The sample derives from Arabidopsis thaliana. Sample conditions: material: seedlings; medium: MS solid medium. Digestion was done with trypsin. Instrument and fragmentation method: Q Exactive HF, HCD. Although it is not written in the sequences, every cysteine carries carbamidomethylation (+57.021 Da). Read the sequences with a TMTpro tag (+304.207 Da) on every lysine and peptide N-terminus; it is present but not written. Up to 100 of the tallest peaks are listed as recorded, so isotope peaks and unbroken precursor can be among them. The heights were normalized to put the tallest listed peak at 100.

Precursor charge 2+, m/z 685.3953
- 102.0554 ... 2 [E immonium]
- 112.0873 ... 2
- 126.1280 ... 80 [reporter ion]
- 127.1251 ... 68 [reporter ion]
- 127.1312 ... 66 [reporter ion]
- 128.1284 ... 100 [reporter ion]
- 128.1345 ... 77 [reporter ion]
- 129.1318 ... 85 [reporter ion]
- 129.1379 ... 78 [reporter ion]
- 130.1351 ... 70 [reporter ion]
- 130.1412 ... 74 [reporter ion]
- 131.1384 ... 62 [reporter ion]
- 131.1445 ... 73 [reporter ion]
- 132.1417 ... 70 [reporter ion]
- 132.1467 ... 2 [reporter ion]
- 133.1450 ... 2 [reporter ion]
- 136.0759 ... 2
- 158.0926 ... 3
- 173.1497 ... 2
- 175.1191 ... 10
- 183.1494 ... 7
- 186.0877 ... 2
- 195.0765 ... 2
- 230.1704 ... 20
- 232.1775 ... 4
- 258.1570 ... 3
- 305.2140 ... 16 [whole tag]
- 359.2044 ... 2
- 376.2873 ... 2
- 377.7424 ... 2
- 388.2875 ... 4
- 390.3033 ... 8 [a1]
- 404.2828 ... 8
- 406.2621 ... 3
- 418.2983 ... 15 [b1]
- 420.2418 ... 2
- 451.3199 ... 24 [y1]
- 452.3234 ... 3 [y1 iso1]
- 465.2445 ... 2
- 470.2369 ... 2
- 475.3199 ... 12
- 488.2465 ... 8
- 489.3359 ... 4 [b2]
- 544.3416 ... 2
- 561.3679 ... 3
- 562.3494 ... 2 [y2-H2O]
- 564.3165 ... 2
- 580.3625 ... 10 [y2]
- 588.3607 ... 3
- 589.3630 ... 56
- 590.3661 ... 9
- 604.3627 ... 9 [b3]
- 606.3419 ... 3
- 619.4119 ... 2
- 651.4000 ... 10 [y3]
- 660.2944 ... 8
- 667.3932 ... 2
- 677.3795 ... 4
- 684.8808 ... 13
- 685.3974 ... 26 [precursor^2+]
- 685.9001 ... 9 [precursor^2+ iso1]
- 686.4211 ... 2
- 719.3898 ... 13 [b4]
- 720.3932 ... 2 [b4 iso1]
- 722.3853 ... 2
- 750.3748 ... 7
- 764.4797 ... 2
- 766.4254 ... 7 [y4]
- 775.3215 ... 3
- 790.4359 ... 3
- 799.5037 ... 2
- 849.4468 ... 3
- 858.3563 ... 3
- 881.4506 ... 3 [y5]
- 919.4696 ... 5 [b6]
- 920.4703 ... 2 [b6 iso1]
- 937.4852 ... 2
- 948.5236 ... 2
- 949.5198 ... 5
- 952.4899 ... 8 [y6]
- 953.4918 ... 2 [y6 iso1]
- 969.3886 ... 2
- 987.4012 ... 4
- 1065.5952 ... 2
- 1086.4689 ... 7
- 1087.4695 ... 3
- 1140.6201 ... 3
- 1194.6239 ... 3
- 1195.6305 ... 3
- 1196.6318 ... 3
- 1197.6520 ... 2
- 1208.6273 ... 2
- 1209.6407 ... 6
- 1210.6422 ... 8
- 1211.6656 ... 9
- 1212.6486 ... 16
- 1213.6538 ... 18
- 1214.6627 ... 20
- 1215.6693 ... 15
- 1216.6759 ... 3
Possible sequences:
* IADDAEK, 99%
Formula: C47[13C]14H102N10[15N]4O20
Mass error: +1.1 ppm
Explained intensity: 74%
Cleavages seen: 6 of 6
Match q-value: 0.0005